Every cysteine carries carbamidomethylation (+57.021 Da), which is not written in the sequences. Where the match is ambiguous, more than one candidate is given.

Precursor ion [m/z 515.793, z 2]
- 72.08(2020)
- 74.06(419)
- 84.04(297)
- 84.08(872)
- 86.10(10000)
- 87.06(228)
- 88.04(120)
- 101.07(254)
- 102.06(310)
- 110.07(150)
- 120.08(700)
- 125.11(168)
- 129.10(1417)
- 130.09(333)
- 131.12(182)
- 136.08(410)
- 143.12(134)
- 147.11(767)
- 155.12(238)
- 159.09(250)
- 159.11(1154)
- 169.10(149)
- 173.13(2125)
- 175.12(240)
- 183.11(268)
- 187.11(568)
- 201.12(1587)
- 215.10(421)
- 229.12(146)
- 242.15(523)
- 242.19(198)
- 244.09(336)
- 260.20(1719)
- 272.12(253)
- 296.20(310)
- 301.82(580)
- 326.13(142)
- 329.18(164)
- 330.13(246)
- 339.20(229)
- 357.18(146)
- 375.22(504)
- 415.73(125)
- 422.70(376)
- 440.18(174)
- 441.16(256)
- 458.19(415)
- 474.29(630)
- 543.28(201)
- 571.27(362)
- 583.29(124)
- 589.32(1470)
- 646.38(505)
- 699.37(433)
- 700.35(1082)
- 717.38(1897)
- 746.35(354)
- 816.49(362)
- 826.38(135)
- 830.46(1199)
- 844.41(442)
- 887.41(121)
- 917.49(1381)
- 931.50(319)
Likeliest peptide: LSIQDVDLK
Match probability: 99%
Explained intensity: 78% | Backbone bonds with an ion: 8 of 8 | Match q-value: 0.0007 | Protein: Phosphoglycerate kinase (SMACR_03048, A0A8S8ZW14) | Location: 7-15 | Taxon: Sordaria macrospora | Precursor neutral mass: 1029.571 Da | Residues whose order the peaks leave open: none
Fragment matches: 147.11 -> y1, 260.20 -> y2, 375.22 -> y3, 474.29 -> y4, 589.32 -> y5, 717.38 -> y6, 830.46 -> y7, 415.73 -> y7++, 917.49 -> y8, 201.12 -> b2, 129.10 -> y1-H2O, 130.09 -> y1-NH3, 242.19 -> y2-H2O, 699.37 -> y6-H2O, 700.35 -> y6-NH3, 183.11 -> b2-H2O, 296.20 -> b3-H2O, 173.13 -> a2, 187.11 -> int DV-CO, 215.10 -> int DV, 229.12 -> int DL, 242.15 -> int IQ, 244.09 -> int QD, 329.18 -> int SIQ, 330.13 -> int DVD, 357.18 -> int IQD, 458.19 -> int QDVD, 72.08 -> imm. V, 84.04 -> imm. Q-NH3, 84.08 -> imm. K-NH3, 86.10 -> imm. L/I, 88.04 -> imm. D, 101.07 -> imm. Q

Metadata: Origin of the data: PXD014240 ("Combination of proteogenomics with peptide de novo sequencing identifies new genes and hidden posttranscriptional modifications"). The sample under study is from Sordaria macrospora. Experimental condition: strain: R19027 (wild type); genotype: wild type; genome: PRJNA391581; material: mycelium; time: 7 days; medium: BMM liquid medium; method: trypsin digestion, pH 8. Proteolysis was carried out with trypsin.